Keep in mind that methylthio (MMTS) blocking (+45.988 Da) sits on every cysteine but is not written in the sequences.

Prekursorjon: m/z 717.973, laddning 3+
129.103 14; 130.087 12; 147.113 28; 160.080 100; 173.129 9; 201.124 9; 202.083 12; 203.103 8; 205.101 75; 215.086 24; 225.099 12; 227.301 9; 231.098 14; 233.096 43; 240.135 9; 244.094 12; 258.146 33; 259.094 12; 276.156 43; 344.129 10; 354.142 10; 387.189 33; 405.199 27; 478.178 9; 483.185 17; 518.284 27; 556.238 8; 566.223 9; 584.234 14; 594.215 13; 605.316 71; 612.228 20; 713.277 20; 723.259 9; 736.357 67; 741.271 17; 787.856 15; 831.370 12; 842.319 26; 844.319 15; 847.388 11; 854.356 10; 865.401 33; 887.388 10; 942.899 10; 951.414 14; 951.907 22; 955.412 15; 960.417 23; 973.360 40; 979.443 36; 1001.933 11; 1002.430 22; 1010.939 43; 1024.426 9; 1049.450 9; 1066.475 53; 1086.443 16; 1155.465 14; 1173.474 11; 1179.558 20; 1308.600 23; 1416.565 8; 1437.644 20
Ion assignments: y1 = 147.113 | y2 = 276.156 | y3 = 405.199 | y3^2 = 203.103 | y4 = 518.284 | y5 = 605.316 | y6 = 736.357 | y7 = 865.401 | y8 = 979.443 | y9 = 1066.475 | y10 = 1179.558 | y11 = 1308.600 | y12 = 1437.644 | y13^2 = 787.856 | y14^2 = 831.370 | y16^2 = 960.417 | y17^2 = 1010.939 | b2 = 233.096 | b7 = 844.319 | b8 = 973.360 | b9 = 1086.443 | b10 = 1173.474 | b12 = 1416.565 | y1-H2O = 129.103 | y1-NH3 = 130.087 | y2-H2O = 258.146 | y3-H2O = 387.189 | y7-H2O = 847.388 | y9-NH3 = 1049.450 | y15-NH3^2 = 887.388 | y16-H2O^2 = 951.414 | y16-NH3^2 = 951.907 | y17-H2O^2 = 1001.933 | y17-NH3^2 = 1002.430 | b2-H2O = 215.086 | b3-H2O = 344.129 | b8-H2O^2 = 478.178 | b10-H2O = 1155.465 | a2 = 205.101 | int(LS-CO) = 173.129 | int(LS) = 201.124 | int(SN) = 202.083 | int(SH) = 225.099 | int(TE) = 231.098 | int(NE) = 244.094 | int(EE) = 259.094 | int(ESH) = 354.142 | int(EESH) = 483.185
Assignment: MTEESHEELSNEMSLEEK
Posterior probability: 99%
PTMs: none
Elemental formula: C86H138N22O38S2
Theoretical neutral mass: 2150.8984 Da
Share of listed intensity explained: 79%
Backbone bonds with an ion: 16 of 17

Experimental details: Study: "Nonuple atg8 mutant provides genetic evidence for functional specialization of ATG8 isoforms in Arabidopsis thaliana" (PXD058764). The sample comes from Arabidopsis thaliana. The sample: strain: Col-0; material: seedlings, 7-day-old; extract: streptavidin pull-down of biotinylated proteins, on-bead trypsin digest. The protease here was trypsin. Fragmentation by HCD; spectra measured on Orbitrap Exploris 480.